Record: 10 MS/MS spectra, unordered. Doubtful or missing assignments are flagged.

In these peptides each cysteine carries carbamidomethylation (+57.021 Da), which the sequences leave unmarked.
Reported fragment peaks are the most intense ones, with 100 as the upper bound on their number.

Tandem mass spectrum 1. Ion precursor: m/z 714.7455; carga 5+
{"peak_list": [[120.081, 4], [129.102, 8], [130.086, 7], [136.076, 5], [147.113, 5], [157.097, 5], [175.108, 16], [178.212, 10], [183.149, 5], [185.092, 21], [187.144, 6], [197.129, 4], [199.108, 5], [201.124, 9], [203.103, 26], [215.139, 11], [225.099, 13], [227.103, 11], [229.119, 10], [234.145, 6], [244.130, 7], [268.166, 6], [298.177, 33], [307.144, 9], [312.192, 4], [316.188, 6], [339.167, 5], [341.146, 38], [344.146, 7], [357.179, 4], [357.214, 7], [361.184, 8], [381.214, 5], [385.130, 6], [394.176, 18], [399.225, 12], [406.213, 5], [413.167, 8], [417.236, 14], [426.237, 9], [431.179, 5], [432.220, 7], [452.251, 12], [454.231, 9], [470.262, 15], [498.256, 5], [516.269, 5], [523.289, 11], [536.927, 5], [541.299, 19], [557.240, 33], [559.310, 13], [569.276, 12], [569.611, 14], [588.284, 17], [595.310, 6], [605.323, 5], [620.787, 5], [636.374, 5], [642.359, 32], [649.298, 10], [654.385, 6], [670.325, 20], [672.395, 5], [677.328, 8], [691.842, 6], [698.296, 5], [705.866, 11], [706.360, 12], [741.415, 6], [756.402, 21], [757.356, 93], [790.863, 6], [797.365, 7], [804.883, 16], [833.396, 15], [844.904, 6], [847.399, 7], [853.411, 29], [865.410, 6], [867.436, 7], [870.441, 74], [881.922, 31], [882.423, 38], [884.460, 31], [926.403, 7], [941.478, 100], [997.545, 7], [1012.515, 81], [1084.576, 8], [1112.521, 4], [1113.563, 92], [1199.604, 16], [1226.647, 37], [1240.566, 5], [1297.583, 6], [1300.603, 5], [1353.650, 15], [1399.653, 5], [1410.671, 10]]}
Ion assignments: 147.113 -> y1 | 234.145 -> y2 | 394.176 -> y3 | 557.240 -> y4 | 670.325 -> y5 | 757.356 -> y6 | 870.441 -> y7 | 941.478 -> y8 | 1012.515 -> y9 | 1113.563 -> y10 | 1226.647 -> y11 | 129.102 -> y1-H2O | 130.086 -> y1-NH3 | 705.866 -> y13-H2O++ | 706.360 -> y13-NH3++ | 1353.650 -> y25-NH3++ | 225.099 -> b3-NH3++ | 432.220 -> b7-H3PO4++ | 157.097 -> internal VG | 175.108 -> internal TT-CO | 185.092 -> internal TT-H2O | 187.144 -> internal TL-CO | 197.129 -> internal TL-H2O | 201.124 -> internal IS | 203.103 -> internal TT | 215.139 -> internal TL | 244.130 -> internal TAA | 298.177 -> internal TTL-H2O | 316.188 -> internal TTL | 357.214 -> internal LTAA | 417.236 -> internal TTLT | 136.076 -> immonium Y
Call: RT[Phospho]KPHM[Oxidation]NVGT[Phospho]IGHVDHGKTTLTAAISIYCSK [weak, 60%] or RT[Phospho]KPHM[Oxidation]NVGTIGHVDHGKT[Phospho]TLTAAISIYCSK [very weak, 10%] or RTKPHM[Oxidation]NVGT[Phospho]IGHVDHGKT[Phospho]TLTAAISIYCSK [very weak, 5%] or RT[Phospho]KPHM[Oxidation]NVGTIGHVDHGKTT[Phospho]LTAAISIYCSK [very weak, 5%] or another sequence or form [very weak, 20%]
Positional isomers that this scan does not fully resolve.

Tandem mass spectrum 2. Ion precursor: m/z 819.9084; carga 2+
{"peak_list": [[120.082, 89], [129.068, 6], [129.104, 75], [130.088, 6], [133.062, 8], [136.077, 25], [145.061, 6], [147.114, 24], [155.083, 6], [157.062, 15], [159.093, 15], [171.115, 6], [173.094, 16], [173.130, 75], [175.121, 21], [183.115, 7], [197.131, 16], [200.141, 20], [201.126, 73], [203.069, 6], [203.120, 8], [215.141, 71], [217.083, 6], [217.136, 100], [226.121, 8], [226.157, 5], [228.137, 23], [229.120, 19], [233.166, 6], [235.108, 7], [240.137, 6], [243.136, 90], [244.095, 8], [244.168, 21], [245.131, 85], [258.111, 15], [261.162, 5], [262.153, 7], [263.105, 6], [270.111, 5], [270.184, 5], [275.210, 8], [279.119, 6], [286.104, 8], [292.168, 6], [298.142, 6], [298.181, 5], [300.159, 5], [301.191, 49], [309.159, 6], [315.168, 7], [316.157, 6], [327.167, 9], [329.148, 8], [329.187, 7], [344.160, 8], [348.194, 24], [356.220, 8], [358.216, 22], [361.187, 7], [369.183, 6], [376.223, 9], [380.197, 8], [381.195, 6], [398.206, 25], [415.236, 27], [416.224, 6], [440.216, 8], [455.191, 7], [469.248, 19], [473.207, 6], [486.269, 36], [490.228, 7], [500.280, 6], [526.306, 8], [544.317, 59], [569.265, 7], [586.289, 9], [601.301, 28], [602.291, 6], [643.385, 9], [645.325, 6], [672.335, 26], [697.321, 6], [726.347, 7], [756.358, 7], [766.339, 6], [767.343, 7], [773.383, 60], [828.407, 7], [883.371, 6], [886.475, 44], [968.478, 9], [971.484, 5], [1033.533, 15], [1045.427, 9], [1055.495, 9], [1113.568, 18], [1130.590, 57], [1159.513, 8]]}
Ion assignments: 147.114 -> y1 | 244.168 -> y2 | 301.191 -> y3 | 415.236 -> y4 | 486.269 -> y5 | 601.301 -> y6 | 672.335 -> y7 | 773.383 -> y8 | 886.475 -> y9 | 1033.533 -> y10 | 1130.590 -> y11 | 129.104 -> y1-H2O | 130.088 -> y1-NH3 | 226.157 -> y2-H2O | 398.206 -> y4-NH3 | 469.248 -> y5-NH3 | 756.358 -> y8-NH3 | 1113.568 -> y11-NH3 | 183.115 -> b2-H3PO4 | 298.142 -> b3-H3PO4 | 258.111 -> internal ADA | 358.216 -> internal LPF | 645.325 -> internal PFITAD | 120.082 -> immonium F
Call: S[Phospho]IN[Deamidated]LPFITADANGPK [moderate, 65%] or S[Phospho]INLPFITADANGPK picked at isotope +1 [very weak, 25%]
The 1 Da shift has two readings: isotope or deamidation.

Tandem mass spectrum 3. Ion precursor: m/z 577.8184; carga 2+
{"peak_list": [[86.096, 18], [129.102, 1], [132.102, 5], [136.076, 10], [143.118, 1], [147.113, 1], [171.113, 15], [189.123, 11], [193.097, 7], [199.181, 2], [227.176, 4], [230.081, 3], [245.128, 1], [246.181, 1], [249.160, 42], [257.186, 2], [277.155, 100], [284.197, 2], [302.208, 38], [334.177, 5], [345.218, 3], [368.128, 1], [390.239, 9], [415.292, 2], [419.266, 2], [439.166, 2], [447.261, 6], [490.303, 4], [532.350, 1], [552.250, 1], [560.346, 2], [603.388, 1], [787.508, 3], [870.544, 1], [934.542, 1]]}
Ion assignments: 147.113 -> y1 | 246.181 -> y2 | 490.303 -> y4 | 603.388 -> y5 | 439.166 -> b4 | 552.250 -> b5 | 129.102 -> y1-H2O | 284.197 -> internal LGI | 86.096 -> immonium L/I
Call: TS[Phospho]LGIIPFVK [weak, 50%] or T[Phospho]SLGIIPFVK [weak, 45%]
Positional isomers that this scan does not fully resolve.

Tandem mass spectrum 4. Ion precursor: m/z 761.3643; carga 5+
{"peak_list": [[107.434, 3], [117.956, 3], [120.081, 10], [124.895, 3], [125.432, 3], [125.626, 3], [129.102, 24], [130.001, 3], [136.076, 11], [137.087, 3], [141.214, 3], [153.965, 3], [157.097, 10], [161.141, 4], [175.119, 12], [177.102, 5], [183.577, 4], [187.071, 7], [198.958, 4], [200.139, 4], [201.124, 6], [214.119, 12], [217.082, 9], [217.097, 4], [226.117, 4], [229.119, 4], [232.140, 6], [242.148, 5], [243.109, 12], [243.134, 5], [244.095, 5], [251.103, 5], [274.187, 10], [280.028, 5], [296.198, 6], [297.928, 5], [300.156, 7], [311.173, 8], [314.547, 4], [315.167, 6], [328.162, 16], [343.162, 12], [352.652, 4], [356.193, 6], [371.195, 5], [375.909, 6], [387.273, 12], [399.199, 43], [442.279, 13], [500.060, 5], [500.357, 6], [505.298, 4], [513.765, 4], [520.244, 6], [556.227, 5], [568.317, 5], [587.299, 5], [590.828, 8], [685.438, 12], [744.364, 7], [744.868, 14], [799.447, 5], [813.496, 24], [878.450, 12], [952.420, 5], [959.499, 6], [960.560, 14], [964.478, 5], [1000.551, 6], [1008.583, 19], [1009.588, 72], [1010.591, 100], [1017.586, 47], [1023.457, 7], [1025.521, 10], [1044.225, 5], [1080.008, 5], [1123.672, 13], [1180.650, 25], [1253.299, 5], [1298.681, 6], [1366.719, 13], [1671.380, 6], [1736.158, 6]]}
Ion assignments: none made
Call: no peptide assigned

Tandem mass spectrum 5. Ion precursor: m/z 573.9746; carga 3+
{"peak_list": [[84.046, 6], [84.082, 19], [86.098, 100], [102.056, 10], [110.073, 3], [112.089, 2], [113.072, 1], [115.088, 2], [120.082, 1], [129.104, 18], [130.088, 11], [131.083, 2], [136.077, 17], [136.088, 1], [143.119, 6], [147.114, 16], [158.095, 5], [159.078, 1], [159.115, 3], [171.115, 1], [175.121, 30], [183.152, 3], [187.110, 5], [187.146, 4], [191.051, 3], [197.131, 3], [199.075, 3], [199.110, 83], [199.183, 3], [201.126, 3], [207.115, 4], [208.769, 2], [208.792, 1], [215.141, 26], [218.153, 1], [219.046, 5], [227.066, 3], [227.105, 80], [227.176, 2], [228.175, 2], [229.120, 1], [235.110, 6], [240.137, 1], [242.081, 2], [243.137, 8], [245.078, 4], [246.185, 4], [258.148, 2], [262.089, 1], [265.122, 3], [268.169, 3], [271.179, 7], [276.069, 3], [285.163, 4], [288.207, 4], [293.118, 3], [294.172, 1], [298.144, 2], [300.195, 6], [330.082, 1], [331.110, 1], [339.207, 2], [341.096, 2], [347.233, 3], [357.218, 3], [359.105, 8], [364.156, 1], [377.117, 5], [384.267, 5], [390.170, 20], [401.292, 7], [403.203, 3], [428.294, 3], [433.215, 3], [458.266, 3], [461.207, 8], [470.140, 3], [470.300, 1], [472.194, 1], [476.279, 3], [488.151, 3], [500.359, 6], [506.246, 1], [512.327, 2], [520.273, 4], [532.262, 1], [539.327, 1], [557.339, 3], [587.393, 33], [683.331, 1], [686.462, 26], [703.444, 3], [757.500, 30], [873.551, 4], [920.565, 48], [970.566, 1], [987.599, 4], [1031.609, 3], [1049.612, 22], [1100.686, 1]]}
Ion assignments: none made
Call: unknown

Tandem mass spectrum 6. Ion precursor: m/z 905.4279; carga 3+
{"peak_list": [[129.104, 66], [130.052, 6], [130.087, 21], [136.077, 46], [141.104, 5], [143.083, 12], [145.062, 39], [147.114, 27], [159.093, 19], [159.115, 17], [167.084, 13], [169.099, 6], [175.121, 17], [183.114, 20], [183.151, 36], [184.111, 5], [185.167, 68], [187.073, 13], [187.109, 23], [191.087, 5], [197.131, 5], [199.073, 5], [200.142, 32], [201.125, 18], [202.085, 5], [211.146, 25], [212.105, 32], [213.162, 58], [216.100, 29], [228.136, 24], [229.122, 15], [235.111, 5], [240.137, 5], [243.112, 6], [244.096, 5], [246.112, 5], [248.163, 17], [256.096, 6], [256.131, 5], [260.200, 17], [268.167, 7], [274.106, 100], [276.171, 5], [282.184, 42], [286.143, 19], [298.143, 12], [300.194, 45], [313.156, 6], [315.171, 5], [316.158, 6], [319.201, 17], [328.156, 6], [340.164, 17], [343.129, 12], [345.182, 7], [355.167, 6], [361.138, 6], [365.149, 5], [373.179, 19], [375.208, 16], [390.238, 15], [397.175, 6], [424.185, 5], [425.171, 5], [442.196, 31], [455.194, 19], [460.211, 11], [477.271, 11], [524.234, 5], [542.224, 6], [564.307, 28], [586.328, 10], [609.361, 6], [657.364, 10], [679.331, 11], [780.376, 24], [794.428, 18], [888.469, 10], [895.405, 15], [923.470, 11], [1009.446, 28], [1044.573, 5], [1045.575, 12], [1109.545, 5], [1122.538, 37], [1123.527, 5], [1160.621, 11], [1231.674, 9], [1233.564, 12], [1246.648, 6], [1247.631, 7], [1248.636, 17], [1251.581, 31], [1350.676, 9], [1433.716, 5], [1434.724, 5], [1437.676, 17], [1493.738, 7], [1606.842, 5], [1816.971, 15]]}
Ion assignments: 147.114 -> y1 | 260.200 -> y2 | 586.328 -> y4 | 657.364 -> y5 | 794.428 -> y6 | 923.470 -> y7 | 1109.545 -> y8 | 1493.738 -> y12 | 1606.842 -> y13 | 1816.971 -> y15 | 129.104 -> y1-H2O | 130.087 -> y1-NH3 | 1122.538 -> b9-H3PO4 | 136.077 -> immonium Y | 159.093 -> immonium W | 1123.527 -> b9-H3PO4 M+1
Call: LMNS[Phospho]Y[Phospho]KPILGIDVWEHAYYLK picked at isotope +1 [strong, 95%]

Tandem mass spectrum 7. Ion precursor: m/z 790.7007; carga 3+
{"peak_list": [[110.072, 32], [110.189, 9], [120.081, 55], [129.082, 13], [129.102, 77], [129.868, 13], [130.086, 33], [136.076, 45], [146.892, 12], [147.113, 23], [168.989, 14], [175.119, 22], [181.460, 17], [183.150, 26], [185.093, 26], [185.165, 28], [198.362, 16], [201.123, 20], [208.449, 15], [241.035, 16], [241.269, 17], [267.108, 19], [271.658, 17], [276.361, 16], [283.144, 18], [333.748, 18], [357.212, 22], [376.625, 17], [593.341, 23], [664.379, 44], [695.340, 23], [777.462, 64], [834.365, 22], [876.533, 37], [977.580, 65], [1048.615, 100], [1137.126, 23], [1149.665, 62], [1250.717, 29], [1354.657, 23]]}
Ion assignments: none made
Call: none found

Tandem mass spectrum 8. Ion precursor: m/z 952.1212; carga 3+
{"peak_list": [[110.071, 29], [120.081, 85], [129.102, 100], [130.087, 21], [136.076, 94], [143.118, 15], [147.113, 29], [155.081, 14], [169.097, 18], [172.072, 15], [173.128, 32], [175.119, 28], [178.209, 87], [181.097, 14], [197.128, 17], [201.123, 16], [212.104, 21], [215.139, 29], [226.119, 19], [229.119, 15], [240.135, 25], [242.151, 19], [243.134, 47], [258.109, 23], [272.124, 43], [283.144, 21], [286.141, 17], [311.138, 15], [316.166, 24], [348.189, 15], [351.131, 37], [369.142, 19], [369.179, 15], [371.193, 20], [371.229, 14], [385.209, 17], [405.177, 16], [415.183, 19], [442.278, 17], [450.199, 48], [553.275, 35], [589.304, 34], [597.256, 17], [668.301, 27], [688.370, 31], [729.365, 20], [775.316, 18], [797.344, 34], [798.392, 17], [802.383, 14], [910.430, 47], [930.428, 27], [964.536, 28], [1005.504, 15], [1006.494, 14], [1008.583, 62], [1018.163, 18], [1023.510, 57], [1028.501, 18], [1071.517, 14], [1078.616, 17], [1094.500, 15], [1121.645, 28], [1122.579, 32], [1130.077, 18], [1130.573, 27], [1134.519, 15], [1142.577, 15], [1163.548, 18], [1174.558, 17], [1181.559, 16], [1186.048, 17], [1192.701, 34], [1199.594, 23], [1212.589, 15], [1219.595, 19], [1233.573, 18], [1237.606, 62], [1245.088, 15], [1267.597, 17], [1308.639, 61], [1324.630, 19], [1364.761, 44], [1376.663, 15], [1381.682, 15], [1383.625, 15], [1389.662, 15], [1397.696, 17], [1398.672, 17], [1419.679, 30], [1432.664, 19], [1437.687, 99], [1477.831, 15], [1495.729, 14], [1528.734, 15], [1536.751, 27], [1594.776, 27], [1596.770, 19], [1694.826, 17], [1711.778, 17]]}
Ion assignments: 175.119 -> y1 | 553.275 -> y5 | 668.301 -> y6 | 797.344 -> y7 | 910.430 -> y8 | 1023.510 -> y9 | 1122.579 -> y10 | 1237.606 -> y11 | 1308.639 -> y12 | 1437.687 -> y13 | 1536.751 -> y14 | 1005.504 -> y9-H2O | 1006.494 -> y9-NH3 | 1219.595 -> y11-H2O | 1419.679 -> y13-H2O | 1528.734 -> b13-H2O | 286.141 -> internal ADV | 415.183 -> internal VEAD | 136.076 -> immonium Y
Call: RQIIDSRGNPT[Phospho]VEADVILEDGTYGR [weak, 60%] or RQIIDS[Phospho]RGNPTVEADVILEDGTYGR [weak, 40%]
Positional isomers that this scan does not fully resolve.

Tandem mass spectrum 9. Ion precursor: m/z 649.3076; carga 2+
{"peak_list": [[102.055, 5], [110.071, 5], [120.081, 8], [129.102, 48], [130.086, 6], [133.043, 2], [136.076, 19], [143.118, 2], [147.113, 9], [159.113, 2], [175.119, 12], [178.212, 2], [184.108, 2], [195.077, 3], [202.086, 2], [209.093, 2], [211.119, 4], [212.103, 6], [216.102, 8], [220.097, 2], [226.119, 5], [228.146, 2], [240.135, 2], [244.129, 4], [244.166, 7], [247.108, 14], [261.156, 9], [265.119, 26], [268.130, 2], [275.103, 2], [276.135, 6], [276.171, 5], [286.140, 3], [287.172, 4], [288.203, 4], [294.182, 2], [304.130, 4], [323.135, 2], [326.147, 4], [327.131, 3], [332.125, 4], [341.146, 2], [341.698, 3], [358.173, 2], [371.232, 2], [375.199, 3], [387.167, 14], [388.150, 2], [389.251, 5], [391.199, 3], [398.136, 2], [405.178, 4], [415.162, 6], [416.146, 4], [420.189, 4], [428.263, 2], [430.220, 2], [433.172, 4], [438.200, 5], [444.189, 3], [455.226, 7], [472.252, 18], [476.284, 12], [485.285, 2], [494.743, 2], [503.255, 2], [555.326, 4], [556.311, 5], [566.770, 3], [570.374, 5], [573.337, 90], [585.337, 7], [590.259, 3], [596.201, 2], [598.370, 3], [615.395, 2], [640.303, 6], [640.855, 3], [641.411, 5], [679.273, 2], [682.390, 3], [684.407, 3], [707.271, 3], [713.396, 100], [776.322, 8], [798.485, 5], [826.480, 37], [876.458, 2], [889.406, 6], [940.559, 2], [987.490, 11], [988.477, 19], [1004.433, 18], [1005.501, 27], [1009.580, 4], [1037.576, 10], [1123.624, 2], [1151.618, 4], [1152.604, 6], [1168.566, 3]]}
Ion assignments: 428.263 -> b3 | 485.285 -> b4 | 598.370 -> b5 | 713.396 -> b6 | 826.480 -> b7 | 570.374 -> a5 | 798.485 -> a7 | 640.303 -> p-H2O++ | 286.140 -> internal GID
Call: KWIGIDLGTT[Phospho]N [weak, 55%] or KWIGIDLGT[Phospho]TN [weak, 40%]
Positional isomers that this scan does not fully resolve.

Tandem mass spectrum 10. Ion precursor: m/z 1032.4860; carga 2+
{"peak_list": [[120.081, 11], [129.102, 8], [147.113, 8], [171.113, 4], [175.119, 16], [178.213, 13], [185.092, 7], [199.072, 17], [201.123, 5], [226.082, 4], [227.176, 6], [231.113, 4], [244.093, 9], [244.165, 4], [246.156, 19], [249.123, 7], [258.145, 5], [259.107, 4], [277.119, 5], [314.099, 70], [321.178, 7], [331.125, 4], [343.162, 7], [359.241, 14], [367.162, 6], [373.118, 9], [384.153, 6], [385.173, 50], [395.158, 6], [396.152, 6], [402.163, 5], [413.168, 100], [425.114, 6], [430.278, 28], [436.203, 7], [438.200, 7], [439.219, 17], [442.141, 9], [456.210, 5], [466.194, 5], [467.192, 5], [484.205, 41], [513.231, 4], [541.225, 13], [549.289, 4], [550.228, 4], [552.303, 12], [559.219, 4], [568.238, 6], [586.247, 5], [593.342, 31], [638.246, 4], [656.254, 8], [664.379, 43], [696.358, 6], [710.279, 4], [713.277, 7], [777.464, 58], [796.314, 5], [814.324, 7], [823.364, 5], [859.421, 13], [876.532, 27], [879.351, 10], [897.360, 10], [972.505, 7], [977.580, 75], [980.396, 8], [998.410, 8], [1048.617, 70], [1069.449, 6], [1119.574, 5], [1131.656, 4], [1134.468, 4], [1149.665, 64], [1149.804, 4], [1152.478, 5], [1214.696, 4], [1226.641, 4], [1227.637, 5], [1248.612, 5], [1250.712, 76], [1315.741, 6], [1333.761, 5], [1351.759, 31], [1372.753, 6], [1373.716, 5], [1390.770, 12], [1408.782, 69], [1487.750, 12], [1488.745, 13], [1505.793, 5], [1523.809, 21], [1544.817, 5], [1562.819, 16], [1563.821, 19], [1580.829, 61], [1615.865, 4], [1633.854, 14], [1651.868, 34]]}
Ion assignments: none made
Call: unassigned

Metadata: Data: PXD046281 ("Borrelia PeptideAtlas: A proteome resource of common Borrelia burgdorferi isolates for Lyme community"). Origin (species): Borreliella burgdorferi. Cultured spirochetes; membrane proteins enriched by surface biotinylation, total proteome fractionated by high pH reversed-phase chromatography; tryptic digests analysed by LC-MS/MS (Q Exactive and other instruments).